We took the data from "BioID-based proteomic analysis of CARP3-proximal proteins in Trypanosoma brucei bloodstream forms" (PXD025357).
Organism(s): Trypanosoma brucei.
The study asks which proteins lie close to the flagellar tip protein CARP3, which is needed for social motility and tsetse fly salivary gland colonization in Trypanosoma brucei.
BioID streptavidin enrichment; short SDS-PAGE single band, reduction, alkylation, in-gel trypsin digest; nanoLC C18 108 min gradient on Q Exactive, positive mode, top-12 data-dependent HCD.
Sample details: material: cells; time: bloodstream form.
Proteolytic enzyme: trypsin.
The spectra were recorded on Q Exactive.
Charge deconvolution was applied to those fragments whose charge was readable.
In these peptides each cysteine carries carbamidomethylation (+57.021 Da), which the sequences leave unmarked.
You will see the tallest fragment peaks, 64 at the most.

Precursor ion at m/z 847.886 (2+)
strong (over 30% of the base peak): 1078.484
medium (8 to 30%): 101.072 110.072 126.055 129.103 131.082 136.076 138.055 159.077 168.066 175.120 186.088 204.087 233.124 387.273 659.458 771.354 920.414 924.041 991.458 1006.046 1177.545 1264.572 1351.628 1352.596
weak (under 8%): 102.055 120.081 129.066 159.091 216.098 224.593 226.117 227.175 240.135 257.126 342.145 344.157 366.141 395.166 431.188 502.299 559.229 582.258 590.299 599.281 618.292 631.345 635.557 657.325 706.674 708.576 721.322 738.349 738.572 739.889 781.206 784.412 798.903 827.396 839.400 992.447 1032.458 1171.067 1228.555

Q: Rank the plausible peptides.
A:
#1 SAGQSSVSACEEDVIR: 99%

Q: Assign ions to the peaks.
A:
immonium Q 101.072
immonium E 102.055
internal AG 129.066
a2 131.082
b2 159.077
y1 175.120
internal GQ 186.088
b3 216.098
internal AGQ 257.126
b4 344.157
y3 387.273
b5 431.188
y4 502.299
b7-H2O 599.281
y5 631.345
y7 920.414
y8 991.458
y9 1078.484
y10 1177.545
y11 1264.572
y12 1351.628